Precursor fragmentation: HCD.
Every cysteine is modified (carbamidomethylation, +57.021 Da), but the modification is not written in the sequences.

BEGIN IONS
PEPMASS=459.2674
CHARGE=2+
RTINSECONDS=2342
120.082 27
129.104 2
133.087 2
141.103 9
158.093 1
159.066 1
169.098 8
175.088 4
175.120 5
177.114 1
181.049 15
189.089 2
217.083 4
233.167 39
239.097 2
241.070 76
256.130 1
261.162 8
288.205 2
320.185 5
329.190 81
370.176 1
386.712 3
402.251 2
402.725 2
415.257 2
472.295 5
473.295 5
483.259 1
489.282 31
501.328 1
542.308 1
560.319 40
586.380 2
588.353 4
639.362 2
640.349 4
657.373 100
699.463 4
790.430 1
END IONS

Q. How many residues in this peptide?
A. Length: 8 residues.

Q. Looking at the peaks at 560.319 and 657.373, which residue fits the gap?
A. The match is proline (P): gap 97.054, residue mass 97.053.

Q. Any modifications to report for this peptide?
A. No, none.

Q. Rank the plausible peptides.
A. {"LFPASNLR": 0.99}

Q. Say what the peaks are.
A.
mz,ion
175.120,y1 +R
288.205,y2 +L
402.251,y3 +N
489.282,y4 +S
560.319,y5 +A
657.373,y6 +P
329.190,y6^2
402.725,y7^2 +F
261.162,b2 +LF
158.093,y1-NH3
542.308,y5-H2O
639.362,y6-H2O
640.349,y6-NH3
320.185,y6-H2O^2
233.167,a2
141.103,internal-PA-CO
169.098,internal-PA
256.130,internal-PAS
370.176,internal-PASN
483.259,internal-PASNL
120.082,imm F

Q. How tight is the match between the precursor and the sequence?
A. m/z calculated: 459.2638. Resulting error: +7.8 ppm.

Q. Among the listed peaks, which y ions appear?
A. y1, y2, y3, y4, y5, y6 and y7.

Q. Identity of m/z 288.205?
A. The annotation at m/z 288.205 is y2, which stands for the last 2 residues (LR), charge 1+.